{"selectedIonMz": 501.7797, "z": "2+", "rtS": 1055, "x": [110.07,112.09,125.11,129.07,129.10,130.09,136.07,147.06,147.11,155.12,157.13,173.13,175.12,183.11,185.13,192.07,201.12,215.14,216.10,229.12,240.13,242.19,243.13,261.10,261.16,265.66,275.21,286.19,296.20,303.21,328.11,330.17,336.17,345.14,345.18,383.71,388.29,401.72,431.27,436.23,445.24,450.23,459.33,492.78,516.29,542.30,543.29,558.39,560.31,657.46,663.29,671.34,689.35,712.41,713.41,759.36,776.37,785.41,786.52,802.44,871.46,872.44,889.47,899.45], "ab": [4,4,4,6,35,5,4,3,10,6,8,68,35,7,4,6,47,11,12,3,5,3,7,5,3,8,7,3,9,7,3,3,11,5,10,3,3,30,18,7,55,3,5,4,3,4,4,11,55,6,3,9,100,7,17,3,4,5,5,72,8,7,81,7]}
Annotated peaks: [(175.12, "y1"), (303.21, "y2"), (431.27, "y3"), (560.31, "y4"), (689.35, "y5"), (345.18, "y5(2+)"), (802.44, "y6"), (401.72, "y6(2+)"), (889.47, "y7"), (445.24, "y7(2+)"), (201.12, "b2"), (286.19, "y2-NH3"), (542.30, "y4-H2O"), (543.29, "y4-NH3"), (671.34, "y5-H2O"), (336.17, "y5-H2O(2+)"), (785.41, "y6-NH3"), (871.46, "y7-H2O"), (872.44, "y7-NH3"), (436.23, "y7-H2O(2+)"), (183.11, "b2-H2O"), (296.20, "b3-H2O"), (173.13, "a2"), (492.78, "p-H2O(2+)"), (215.14, "int. LE-CO"), (243.13, "int. LE"), (330.17, "int. SLE"), (112.09, "immonium R-NH3")]
Proposed sequence: LSLEEQKR
Probability: 99%
Other contenders: none in contention
PTMs: none
Elemental formula: C42H75N13O15
Calculated monoisotopic mass: 1001.5506 Da
Intensity explained: 75%
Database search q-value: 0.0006

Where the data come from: Digestion: trypsin. Data were collected with HCD fragmentation on Orbitrap Exploris 480.